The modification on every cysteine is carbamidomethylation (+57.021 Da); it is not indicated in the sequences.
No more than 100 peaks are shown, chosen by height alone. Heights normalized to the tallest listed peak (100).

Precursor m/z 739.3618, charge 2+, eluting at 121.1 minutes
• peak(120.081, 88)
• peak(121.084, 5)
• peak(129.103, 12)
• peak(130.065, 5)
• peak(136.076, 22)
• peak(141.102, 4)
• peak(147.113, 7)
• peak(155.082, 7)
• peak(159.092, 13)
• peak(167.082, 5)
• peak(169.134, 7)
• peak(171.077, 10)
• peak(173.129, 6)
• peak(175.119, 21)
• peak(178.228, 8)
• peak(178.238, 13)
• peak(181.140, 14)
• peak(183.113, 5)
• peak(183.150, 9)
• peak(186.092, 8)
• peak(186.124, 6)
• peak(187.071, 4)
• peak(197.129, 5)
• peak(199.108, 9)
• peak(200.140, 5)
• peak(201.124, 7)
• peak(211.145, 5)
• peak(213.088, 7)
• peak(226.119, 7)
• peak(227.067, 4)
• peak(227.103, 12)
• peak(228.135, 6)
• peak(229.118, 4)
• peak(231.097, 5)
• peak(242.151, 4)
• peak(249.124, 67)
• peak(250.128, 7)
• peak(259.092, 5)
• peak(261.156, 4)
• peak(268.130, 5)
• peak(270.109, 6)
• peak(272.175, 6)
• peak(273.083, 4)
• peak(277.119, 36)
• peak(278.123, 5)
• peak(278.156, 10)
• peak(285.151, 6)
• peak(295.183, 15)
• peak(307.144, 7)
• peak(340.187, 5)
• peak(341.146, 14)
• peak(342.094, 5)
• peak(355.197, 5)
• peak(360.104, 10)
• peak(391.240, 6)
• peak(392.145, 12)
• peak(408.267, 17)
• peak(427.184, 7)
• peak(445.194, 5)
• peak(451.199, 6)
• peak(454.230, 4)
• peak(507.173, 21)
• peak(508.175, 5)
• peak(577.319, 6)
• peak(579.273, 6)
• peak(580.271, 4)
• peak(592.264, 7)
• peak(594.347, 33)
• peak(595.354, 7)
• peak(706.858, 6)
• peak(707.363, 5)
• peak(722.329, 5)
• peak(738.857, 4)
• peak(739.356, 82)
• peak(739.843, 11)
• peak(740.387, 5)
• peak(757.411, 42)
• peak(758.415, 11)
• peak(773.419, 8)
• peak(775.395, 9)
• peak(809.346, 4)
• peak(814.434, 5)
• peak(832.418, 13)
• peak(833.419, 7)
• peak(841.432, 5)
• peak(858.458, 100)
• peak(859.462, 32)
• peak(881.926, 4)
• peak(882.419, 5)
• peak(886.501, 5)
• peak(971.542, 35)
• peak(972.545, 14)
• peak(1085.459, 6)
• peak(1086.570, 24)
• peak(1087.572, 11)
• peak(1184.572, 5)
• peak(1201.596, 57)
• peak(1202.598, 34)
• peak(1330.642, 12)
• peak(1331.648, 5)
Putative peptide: FEDDITYWLNR(+6) (prob. 0.99)
Modified residues: a heavy SILAC label on R11
Formula: C62[13C]6H94N16O21
Monoisotopic mass: 1476.6981 Da
Intensity explained: 70%
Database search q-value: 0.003
Protein match: Augurin (ECRG4, Q9H1Z8)
Observed mass: 1476.709 Da
Residues the ladder does not order: none
Peak labels: y6 (858.46), immonium F (120.08), parent^2 (739.36), a2 (249.12), y9 (1201.60), y5 (757.41), b2 (277.12), y7 (971.54), y9 13C (1202.60), y4 (594.35), y6 13C (859.46), y8 (1086.57), immonium Y (136.08), b4 (507.17), y3 (408.27), y2 (295.18), y1 (181.14), y7 13C (972.55), immonium W (159.09), y10 (1330.64), b3 (392.15), y8 13C (1087.57), y5 13C (758.42), int. EDD (360.10), y2-NH3 (278.16), int. DI-CO (201.12), y4 13C (595.35), a2 13C (250.13), int. TYW (451.20), int. LN (228.14), y3-NH3 (391.24), y4-NH3 (577.32), immonium F 13C (121.08), y9-NH3 (1184.57), int. EDD-H2O (342.09), int. DDIT (445.19), y10 13C (1331.65), b2 13C (278.12), int. LN-CO (200.14), y6-NH3 (841.43), b4 13C (508.18), int. DI (229.12)

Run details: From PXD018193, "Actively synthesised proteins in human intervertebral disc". The sample analysed here came from Homo sapiens. The proteins had been digested by trypsin. MS2 spectra: HCD, acquired on Orbitrap Fusion Lumos.